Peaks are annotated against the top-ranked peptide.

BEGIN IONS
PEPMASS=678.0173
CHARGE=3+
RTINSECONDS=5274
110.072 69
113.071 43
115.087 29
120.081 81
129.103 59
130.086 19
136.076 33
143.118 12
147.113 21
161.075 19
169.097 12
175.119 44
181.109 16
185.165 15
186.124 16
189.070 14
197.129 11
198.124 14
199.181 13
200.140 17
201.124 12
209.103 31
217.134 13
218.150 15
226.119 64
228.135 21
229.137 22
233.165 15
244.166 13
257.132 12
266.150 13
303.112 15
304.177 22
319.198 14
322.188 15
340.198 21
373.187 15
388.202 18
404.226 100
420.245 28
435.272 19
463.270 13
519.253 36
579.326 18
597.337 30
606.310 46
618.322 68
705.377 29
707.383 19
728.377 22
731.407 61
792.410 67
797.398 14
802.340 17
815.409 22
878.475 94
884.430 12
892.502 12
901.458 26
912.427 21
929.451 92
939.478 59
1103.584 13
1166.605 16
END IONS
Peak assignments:
y1 175.119
y4 404.226
y5 519.253
y6 618.322
y7 731.407
y8 878.475
y10 1103.584
b5 597.337
b6 728.377
b7 815.409
b8 929.451
b5-H2O 579.326
b7-H2O 797.398
b8-NH3 912.427
a8 901.458
internal PQF 373.187
immonium F 120.081
ID: RPTELMSNPQFIVDGATR
Reliability: 99%
Monoisotopic mass: 2031.0208 Da; Precursor error: +4.6 ppm; Intensity explained: 41%; Bonds covered: 10 of 17; Taxon: Mus musculus
Probably mixed in: GMGGLFSVGETTAK, 2+, precursor 677.84. Ions: y1 147.113, b2 189.070, y2 218.150, b4 303.112, y3 319.198, y4 420.245, y6 606.310, y7 705.377, y8 792.410, y9 939.478, y12 1166.605

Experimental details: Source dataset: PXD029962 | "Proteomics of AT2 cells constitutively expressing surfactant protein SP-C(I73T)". Source species: Mus musculus. Experimental condition: strain: C57BL/6J; material: isolated lung alveolar type 2 cells; genotype: wild type (WT/CreERT). Cleavage enzyme: trypsin. The peptide ions were fragmented by HCD; the mass spectrometer was Q Exactive HF.